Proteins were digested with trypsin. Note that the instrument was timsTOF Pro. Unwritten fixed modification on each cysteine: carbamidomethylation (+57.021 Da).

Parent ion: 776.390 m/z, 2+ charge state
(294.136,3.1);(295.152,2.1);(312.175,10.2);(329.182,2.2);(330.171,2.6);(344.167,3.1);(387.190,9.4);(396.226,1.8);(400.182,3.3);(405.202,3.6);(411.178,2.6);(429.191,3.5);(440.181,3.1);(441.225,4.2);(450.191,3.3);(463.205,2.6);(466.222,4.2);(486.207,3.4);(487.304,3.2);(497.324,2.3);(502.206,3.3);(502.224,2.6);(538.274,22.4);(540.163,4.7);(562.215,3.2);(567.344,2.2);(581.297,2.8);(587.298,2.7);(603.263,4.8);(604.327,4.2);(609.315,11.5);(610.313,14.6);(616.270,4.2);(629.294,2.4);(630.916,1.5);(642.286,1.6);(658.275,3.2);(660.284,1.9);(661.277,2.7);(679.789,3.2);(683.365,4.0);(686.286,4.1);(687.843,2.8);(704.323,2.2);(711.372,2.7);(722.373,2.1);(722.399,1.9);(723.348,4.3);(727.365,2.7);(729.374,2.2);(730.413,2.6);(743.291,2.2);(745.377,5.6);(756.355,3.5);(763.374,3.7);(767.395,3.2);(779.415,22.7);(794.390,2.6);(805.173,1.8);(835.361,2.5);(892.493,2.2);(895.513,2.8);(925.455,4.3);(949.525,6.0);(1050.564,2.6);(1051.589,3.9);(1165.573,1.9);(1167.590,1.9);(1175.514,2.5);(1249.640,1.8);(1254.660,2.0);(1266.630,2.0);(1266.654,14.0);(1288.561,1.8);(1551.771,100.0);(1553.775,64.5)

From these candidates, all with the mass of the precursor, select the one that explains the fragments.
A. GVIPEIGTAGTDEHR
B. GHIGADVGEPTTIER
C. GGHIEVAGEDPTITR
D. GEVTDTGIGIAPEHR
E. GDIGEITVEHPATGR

Answer: D
Matches among the b and y ions: 2 for A, 0 for B, 0 for C, 16 for D and 2 for E.

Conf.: 99%
Peak identities: 312.175 [y(2)], 441.225 [y(3)], 538.274 [y(4)], 609.315 [y(5)], 722.399 [y(6)], 779.415 [y(7)], 892.493 [y(8)], 949.525 [y(9)], 1050.564 [y(10)], 1165.573 [y(11)], 1266.654 [y(12)], 683.365 [y(13)++], 387.190 [b(4)], 502.206 [b(5)], 603.263 [b(6)], 660.284 [b(7)], 295.152 [y(2)-NH3], 1249.640 [y(12)-NH3], 642.286 [b(7)-H2O], 925.455 [b(10)-H2O], 767.395 [precursor-H2O++], 1551.771 [precursor], 329.182 [internal TGIG]